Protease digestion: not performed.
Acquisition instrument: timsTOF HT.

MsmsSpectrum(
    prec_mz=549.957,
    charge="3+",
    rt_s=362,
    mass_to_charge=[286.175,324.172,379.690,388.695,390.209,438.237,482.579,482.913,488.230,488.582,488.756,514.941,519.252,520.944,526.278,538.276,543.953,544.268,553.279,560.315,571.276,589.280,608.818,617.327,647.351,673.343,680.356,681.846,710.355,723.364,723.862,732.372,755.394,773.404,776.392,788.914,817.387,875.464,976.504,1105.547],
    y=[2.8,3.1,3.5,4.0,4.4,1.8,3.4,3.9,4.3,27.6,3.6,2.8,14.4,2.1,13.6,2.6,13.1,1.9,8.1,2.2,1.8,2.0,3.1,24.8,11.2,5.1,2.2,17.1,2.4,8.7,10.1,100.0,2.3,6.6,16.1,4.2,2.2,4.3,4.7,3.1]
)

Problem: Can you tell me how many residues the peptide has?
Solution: 14 residues long.

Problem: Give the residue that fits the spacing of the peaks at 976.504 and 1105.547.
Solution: The gap amounts to 129.043; the matching residue is glutamate (E) at residue mass 129.043.

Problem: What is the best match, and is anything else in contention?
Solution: AITEKETVEKERQS
Posterior probability: 99%
Runners-up: nothing close

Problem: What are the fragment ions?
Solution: [(390.209, "y3+"), (519.252, "y4+"), (647.351, "y5+"), (324.172, "y5++"), (776.392, "y6+"), (388.695, "y6++"), (875.464, "y7+"), (438.237, "y7++"), (976.504, "y8+"), (488.756, "y8++"), (1105.547, "y9+"), (553.279, "y9++"), (617.327, "y10++"), (681.846, "y11++"), (732.372, "y12++"), (488.582, "y12+++"), (788.914, "y13++"), (526.278, "y13+++"), (286.175, "b3+"), (773.404, "b7+"), (379.690, "y6-H2O++"), (544.268, "y9-H2O++"), (608.818, "y10-NH3++"), (723.364, "y12-H2O++"), (723.862, "y12-NH3++"), (755.394, "b7-H2O+"), (543.953, "precursor-H2O+++")]